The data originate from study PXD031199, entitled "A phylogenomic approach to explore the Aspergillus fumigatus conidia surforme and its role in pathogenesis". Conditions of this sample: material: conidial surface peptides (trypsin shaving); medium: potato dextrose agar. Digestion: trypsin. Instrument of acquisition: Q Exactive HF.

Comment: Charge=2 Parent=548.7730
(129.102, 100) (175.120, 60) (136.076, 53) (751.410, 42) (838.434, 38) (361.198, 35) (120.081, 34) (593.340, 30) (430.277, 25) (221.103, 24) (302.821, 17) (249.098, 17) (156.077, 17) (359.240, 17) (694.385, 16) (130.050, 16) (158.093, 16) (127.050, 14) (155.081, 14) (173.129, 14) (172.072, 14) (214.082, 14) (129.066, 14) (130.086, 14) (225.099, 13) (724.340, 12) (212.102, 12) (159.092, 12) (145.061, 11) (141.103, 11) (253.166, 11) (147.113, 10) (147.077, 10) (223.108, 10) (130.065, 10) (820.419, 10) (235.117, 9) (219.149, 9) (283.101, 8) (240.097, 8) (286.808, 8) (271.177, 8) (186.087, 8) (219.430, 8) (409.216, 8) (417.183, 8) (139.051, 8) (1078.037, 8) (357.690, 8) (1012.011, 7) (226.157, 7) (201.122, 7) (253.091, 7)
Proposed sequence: GGGSSGTYAAIR [firm, 99%]
Mass error: +0.5 ppm
Bonds covered: 8 of 11
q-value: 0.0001
Precursor neutral mass: 1095.531 Da
Peptide ends: one end was not made by the enzyme
Order taken from the database: A10-I11
Ion assignments: 136.076 -> Imm-Y, 158.093 -> y1-17, 172.072 -> b3, 175.120 -> y1, 271.177 -> y2-17, 359.240 -> y3, 430.277 -> y4, 593.340 -> y5, 694.385 -> y6, 751.410 -> y7, 838.434 -> y8